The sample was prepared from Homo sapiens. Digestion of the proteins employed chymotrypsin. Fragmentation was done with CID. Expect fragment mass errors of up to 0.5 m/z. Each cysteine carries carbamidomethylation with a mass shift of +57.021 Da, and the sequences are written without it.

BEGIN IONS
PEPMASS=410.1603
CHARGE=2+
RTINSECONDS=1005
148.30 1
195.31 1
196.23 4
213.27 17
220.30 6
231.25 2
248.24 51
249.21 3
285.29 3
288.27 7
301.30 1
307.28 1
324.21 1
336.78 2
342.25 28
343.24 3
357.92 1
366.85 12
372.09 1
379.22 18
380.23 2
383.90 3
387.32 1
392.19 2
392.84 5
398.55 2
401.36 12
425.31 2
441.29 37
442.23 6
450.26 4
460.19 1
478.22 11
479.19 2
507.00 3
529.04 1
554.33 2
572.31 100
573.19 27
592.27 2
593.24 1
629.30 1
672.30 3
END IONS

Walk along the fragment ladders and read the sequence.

Precursor (2+) at m/z 410.1603: neutral mass 818.306 Da.

Take water plus a proton (19.018) as the start and read the y series from the C-terminus:
y2 285.29: +266.27 = a gap (could be E + H, in either order)
y3 342.25: +56.96 = G
y4 441.29: +99.04 = V
y5 572.31: +131.02 = M
The whole peptide (MH+) lies 247.00 above the last y ion, matching a gap (could be C(+57.02) + S, in either order)

b ladder from the N-terminus, baseline proton = 1.007:
b2 248.24: +247.23 = a gap (could be C(+57.02) + S, in either order)
b3 379.22: +130.98 = M
b4 478.22: +99.00 = V
b6 672.30: +194.08 = a gap (could be G + H, or P + P, in either order)
The whole peptide (MH+ - H2O) lies 129.00 above the last b ion, matching E

Between the cleavages of b 672.30 and y 285.29, by the precursor mass: 137.27 = H

What the steps support is [gap 247.23]MVGHE; they leave the rest open.

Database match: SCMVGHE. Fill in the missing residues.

Gap 247.23 -> SC(cam) (247.063)
Its calculated mass is 818.305 Da, and the precursor gives 818.306.

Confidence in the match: very high, 99%
Fragment matches:
mz,ion
285.29,y2
342.25,y3
441.29,y4
572.31,y5
366.85,y6(2+)
248.24,b2
379.22,b3
478.22,b4
672.30,b6
554.33,y5-18
220.30,a2
450.26,a4
401.36,parent-18(2+)
380.23,b3+i
442.23,y4+i
479.19,b4+i
573.19,y5+i